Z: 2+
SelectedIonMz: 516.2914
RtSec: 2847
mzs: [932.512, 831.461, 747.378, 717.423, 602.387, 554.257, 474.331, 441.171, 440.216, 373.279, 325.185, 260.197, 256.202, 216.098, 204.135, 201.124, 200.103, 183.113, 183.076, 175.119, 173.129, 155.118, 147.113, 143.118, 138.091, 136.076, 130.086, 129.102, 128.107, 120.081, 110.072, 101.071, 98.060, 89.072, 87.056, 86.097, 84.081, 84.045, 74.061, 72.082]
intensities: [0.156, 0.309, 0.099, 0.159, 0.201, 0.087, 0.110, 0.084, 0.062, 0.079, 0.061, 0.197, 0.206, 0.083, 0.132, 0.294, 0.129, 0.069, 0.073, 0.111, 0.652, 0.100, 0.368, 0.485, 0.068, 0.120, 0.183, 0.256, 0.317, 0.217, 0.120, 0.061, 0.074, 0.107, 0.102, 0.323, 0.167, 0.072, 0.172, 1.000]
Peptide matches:
1) VTNDGATILK (99%)
Modified residues: none
Molecular formula: C44H78N12O16
Error: +2.3 ppm
Matched intensity: 64%
Bonds covered: 8 of 9
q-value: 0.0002
Order not fixed by the main ion series: G5-A6
Assigned peaks: 72.082 (imm(V)) | 74.061 (imm(T)) | 84.081 (imm(K-17)) | 86.097 (imm(L/I)) | 87.056 (imm(N)) | 129.102 (y1-18) | 130.086 (y1-17) | 147.113 (y1) | 173.129 (a2) | 183.113 (b2-18) | 201.124 (b2) | 216.098 (TN internal) | 260.197 (y2) | 373.279 (y3) | 474.331 (y4) | 602.387 (y6) | 717.423 (y7) | 831.461 (y8) | 932.512 (y9)

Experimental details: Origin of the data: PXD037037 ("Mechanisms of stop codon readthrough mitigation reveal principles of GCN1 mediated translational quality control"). The study's record names Caenorhabditis elegans and Homo sapiens. Peptides were generated by digestion with trypsin. For these measurements the instrument was Q Exactive HF and fragmentation was done by HCD.